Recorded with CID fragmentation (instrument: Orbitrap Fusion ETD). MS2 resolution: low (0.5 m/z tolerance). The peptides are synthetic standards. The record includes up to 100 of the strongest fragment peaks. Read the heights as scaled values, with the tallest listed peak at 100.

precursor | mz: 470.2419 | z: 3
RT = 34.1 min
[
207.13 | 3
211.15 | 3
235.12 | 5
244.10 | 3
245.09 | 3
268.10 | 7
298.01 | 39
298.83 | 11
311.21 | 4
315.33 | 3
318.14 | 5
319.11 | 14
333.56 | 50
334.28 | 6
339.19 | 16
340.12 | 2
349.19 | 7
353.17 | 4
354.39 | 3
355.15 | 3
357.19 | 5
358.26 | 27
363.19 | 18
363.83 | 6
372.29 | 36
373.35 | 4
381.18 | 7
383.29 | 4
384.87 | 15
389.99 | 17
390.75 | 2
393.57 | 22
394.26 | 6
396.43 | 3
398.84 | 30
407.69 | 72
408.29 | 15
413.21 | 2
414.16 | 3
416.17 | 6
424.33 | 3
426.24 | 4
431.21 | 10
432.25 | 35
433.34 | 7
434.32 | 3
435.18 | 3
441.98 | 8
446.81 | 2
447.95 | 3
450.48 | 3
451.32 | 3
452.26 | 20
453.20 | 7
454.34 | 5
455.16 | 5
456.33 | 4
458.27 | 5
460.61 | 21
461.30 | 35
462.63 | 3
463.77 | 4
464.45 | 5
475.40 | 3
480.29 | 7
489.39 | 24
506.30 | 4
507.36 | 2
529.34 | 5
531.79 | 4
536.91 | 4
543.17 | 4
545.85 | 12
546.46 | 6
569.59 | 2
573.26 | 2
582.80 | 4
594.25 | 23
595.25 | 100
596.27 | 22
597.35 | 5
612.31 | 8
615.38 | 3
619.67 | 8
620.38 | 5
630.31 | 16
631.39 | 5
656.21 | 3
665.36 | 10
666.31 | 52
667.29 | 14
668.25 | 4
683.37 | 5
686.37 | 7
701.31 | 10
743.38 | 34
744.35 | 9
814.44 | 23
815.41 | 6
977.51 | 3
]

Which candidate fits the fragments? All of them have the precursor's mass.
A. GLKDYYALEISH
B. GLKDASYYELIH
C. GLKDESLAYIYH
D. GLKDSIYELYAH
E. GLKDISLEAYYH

Which one? C, GLKDESLAYIYH. Ion types: b and y; matched: 5 for A, 5 for B, 21 for C, 6 for D and 9 for E.

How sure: 99%
Marked peaks: y_2 = 319.11; y_5^2+ = 333.56; b_7-H2O^2+ = 363.19; b_7^2+ = 372.29; b_8-H2O^2+ = 398.84; b_8^2+ = 407.69; y_3 = 432.25; y_3 isotope = 433.34; b_9^2+ or y_8-H2O^2+ = 489.39; b_10^2+ = 545.85; y_4 = 595.25; y_4 isotope = 596.27; b_6 = 630.31; b_6 isotope = 631.39; y_5 = 666.31; y_5 isotope = 667.29; b_7 = 743.38; b_7 isotope = 744.35; b_8 = 814.44; b_8 isotope = 815.41; b_9 = 977.51